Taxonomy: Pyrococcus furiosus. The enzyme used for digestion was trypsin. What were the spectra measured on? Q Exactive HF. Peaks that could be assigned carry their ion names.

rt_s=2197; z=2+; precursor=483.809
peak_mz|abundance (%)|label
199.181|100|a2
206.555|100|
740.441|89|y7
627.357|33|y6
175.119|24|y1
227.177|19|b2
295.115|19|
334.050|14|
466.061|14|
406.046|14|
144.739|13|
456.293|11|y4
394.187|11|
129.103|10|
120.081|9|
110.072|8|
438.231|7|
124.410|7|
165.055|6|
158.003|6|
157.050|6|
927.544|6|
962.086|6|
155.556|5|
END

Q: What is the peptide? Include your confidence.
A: LILGNPLAR
Assignment confidence: 99%
Other possibilities: none

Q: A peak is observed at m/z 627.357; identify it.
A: At m/z 627.357 the ion is y6, which denotes the last 6 residues (GNPLAR), charge 1+.

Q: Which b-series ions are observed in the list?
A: b2.